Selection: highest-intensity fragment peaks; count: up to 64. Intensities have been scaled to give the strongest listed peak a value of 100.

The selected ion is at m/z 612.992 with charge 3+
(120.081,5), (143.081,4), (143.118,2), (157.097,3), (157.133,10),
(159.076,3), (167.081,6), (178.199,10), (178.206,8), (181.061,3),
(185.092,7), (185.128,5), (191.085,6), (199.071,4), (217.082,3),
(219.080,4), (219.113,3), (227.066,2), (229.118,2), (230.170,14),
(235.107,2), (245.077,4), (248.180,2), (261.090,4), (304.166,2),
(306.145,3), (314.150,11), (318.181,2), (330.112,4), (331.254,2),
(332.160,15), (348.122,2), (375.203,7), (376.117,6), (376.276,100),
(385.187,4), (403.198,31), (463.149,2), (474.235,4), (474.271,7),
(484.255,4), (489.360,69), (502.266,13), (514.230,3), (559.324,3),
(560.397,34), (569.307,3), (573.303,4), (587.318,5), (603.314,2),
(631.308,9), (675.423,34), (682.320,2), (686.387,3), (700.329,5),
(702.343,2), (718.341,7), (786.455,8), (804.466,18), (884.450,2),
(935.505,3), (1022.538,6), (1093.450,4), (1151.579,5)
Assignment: IAPSFAVESMEDALK[TMT6plex] - very strong
Modified residues: a TMT 6/10/11-plex tag on K15; Elemental formula: C79[13C]4H134N17[15N]O26S; Share of listed intensity explained: 84%; Bond coverage: 10 of 14; Protein's organism: Mus musculus
Fragment matches: 376.276 [y1+]; 489.360 [y2+]; 560.397 [y3+]; 675.423 [y4+]; 804.466 [y5+]; 935.505 [y6+]; 1022.538 [y7+]; 1151.579 [y8+]; 185.128 [b2+]; 587.318 [b6+]; 686.387 [b7+]; 786.455 [y5-H2O+]; 569.307 [b6-H2O+]; 884.450 [b9-H2O+]; 157.133 [a2+]; 559.324 [a6+]; 157.097 [internal-PS-CO]; 167.081 [internal-PS-H2O]; 185.092 [internal-PS]; 191.085 [internal-SM-CO]; 199.071 [internal-ES-H2O]; 217.082 [internal-ES]; 219.080 [internal-SM]; 219.113 [internal-FA]; 227.066 [internal-ED-H2O]; 229.118 [internal-VE]; 235.107 [internal-SF]; 245.077 [internal-ED]; 261.090 [internal-ME]; 306.145 [internal-SFA]; 314.150 [internal-PSF-H2O]; 318.181 [internal-FAV]; 330.112 [internal-ESM-H2O]; 332.160 [internal-PSF]; 348.122 [internal-ESM]; 376.117 [internal-MED]; 403.198 [internal-APSF]; 463.149 [internal-SMED]; 502.266 [internal-PSFAV]; 631.308 [internal-PSFAVE]; 120.081 [Imm-F]; 230.170 [intact tag]

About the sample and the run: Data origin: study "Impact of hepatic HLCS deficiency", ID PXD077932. Sample source (organism): Mus musculus. Conditions of this sample: run type: fraction series; material: liver; genotype: Hlcs floxed; time: 24 h fasted; tmt mix: eGFP-injected control and iCre-injected Hlcs liver knockout; fraction: 16. Cleaved with trypsin. Recorded with HCD fragmentation (instrument: Orbitrap Fusion Lumos).